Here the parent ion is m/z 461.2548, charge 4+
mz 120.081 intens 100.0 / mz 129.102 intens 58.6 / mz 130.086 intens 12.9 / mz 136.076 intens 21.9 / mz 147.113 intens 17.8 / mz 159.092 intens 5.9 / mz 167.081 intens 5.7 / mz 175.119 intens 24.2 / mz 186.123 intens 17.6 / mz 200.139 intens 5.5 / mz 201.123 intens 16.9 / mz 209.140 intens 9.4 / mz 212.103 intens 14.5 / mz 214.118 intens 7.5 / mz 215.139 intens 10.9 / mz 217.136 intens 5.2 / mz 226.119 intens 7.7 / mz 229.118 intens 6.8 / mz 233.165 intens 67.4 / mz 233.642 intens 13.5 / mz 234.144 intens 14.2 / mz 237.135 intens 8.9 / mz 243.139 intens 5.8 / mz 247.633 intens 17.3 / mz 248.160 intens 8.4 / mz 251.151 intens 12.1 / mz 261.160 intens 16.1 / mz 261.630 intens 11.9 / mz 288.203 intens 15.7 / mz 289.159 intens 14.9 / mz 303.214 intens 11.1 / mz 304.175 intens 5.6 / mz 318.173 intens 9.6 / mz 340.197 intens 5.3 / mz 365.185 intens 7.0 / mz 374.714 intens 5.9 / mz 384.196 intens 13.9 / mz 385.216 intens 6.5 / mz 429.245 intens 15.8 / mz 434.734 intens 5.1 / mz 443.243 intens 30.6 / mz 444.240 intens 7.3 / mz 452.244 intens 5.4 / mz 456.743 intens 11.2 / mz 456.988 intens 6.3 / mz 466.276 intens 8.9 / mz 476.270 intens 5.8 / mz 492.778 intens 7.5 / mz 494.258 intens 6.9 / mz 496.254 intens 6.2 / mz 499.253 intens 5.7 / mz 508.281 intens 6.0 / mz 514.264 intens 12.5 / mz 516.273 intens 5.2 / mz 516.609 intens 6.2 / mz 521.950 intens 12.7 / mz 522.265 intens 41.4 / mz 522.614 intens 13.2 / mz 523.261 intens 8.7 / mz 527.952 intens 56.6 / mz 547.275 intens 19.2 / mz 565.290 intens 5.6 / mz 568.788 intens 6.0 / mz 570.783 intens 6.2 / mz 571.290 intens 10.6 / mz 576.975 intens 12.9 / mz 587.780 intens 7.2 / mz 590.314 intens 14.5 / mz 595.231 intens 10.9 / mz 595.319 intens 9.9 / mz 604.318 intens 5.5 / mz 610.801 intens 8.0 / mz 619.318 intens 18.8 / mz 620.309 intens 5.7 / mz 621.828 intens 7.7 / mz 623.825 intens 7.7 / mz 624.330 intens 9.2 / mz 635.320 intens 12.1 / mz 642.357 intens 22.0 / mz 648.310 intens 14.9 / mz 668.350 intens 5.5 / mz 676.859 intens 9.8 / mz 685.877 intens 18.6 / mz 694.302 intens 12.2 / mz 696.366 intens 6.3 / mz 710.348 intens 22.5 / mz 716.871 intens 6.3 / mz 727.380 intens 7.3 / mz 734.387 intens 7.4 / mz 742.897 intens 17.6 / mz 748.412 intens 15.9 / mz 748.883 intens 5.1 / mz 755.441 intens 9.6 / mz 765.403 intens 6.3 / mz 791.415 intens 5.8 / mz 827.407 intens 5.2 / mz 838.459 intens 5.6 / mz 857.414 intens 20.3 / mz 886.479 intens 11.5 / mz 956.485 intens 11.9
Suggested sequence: IFPNKNLEMIKEHTK (prob. 0.99)
Mods: none
Molecular formula: C83H136N22O23S
Precursor mass error: +1.7 ppm
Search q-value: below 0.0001
Protein match: Steroid 17-alpha-hydroxylase/17,20 lyase (Cyp17a1, P27786)
Location: 222-236
Identified fragments:
imm(F) 120.081
y1-H2O 129.102
y1-NH3 130.086
y1 147.113
a2 233.165
y2 248.160
b2 261.160
internal PNK 340.197
y3 385.216
y7-H2O++ 434.734
y4-H2O 496.254
y4 514.264
y13+++ 527.952
y14+++ 576.975
y10++ 621.828
y5 642.357
y11++ 685.877
internal PNKNLE 696.366
y12-NH3++ 734.387
y12++ 742.897
y6 755.441
y7 886.479

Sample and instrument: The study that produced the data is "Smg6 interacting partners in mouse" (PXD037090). The sample analysed here came from Mus musculus. Recorded for this sample: material: chromatoid body from testis; genotype: Smg6 germ-cell conditional knockout (Ngn3-Cre); extract: DDX4 immunoprecipitation (chromatoid body isolation). Protein cleavage by trypsin. Tandem mass spectra were obtained on LTQ Orbitrap Elite by means of HCD fragmentation.